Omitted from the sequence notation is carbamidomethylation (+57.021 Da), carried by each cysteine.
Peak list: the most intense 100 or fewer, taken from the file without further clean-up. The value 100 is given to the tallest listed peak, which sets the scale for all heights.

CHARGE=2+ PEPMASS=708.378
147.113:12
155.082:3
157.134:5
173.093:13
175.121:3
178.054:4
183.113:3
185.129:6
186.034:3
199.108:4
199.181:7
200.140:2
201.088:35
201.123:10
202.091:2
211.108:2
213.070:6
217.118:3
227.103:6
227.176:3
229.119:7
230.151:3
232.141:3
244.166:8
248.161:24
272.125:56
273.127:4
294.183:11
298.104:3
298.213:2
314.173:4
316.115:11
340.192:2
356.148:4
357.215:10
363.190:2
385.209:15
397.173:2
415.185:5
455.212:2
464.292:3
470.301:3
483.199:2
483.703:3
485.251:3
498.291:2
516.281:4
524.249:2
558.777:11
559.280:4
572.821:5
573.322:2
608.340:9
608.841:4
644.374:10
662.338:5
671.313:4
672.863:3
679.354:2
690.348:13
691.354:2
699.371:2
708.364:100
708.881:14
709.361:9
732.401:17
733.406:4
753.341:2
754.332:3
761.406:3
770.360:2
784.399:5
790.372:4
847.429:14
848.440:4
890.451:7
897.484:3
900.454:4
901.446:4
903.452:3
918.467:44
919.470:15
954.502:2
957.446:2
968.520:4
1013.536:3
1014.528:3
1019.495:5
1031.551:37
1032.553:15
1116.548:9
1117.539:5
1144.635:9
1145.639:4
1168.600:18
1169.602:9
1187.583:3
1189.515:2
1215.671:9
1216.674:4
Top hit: AEALLADNRVDTK
Posterior probability: 99%
PTMs: none | Theoretical neutral mass: 1414.7416 Da | Measured neutral mass: 1414.741 Da | Order not fixed by the main ion series: N8-R9
Peak labels:
147.113 y1
248.161 y2
363.190 y3
732.401 y6
847.429 y7
918.467 y8
1031.551 y9
516.281 y9^2+
1144.635 y10
572.821 y10^2+
1215.671 y11
608.340 y11^2+
672.863 y12^2+
201.088 b2
272.125 b3
385.209 b4
498.291 b5
954.502 b9
1168.600 b11
230.151 y2-H2O
900.454 y8-H2O
901.446 y8-NH3
1013.536 y9-H2O
1014.528 y9-NH3
173.093 a2
357.215 a4
470.301 a5
699.371 prec-H2O^2+
157.134 AL-CO internal
185.129 AL internal
199.181 LL-CO internal
227.176 LL internal
298.213 ALL internal
314.173 EAL internal
485.251 DNRV internal
202.091 b2 iso1
273.127 b3 iso1
573.322 y10^2+ iso1
608.841 y11^2+ iso1
733.406 y6 iso1
919.470 y8 iso1
1032.553 y9 iso1
1145.639 y10 iso1
1169.602 b11 iso1
1216.674 y11 iso1
Probable second peptide in the scan: EVAPEEVTSTEPK/2 at m/z 708.35, with b2 229.119, y2 244.166, y6 662.338, y7 761.406, y8 890.451, y9 1019.495, y10 1116.548, y11 1187.583

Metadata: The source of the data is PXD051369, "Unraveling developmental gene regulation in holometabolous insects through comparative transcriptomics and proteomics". The sample derives from Bombyx mori. Experimental condition: material: whole animal; time: pupa, day 3 post-pupation; stage: pupa. The peptides come from proteins digested with trypsin. Instrument and fragmentation method: Orbitrap Exploris 480, HCD.